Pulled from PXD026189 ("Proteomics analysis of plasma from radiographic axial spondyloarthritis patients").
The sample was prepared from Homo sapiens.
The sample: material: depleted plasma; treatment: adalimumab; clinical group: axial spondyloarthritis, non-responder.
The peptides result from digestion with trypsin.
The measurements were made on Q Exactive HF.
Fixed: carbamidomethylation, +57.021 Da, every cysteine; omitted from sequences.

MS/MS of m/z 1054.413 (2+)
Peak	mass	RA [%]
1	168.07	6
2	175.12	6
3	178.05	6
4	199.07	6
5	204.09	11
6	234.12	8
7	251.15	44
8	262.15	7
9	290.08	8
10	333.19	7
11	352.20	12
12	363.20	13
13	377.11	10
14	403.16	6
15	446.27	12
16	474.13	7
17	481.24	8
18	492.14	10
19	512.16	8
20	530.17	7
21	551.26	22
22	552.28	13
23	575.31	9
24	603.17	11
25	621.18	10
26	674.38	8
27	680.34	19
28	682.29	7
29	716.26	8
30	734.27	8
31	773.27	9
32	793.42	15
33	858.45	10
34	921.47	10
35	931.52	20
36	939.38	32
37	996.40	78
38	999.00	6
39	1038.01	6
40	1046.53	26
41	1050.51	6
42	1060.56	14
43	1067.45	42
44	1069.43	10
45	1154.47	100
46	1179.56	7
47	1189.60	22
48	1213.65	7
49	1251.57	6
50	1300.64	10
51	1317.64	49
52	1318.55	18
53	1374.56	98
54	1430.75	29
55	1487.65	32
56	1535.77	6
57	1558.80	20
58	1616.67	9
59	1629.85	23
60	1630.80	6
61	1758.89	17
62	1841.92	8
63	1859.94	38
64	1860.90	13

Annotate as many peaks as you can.
1154.47 y11, 1374.56 y13, 996.40 y9, 1067.45 y10, 939.38 y8, 1487.65 y14, 551.26 y5, 363.20 y3, 603.17 b5-H2O, 621.18 b5, 377.11 internal SCQ[Deamidated], 492.14 b4, 1616.67 y15, 773.27 b7-H2O, 716.26 b6-H2O, 290.08 internal CQ[Deamidated], 734.27 b6, 474.13 b4-H2O, 682.29 y6, 262.15 y2, 175.12 y1, 403.16 internal CQ[Deamidated]L

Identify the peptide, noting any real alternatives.
1. EDSCQ[Deamidated]LGYSAGPCMGMTSR | 99%

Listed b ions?
b4, b5 and b6.

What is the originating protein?
Protein AMBP (AMBP, P02760), residues 228 to 246.

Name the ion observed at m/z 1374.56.
m/z 1374.56: y13, the last 13 residues (GYSAGPCMGMTSR), charge 1+.

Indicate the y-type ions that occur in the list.
y1, y2, y3, y5, y6, y8, y9, y10, y11, y13, y14 and y15.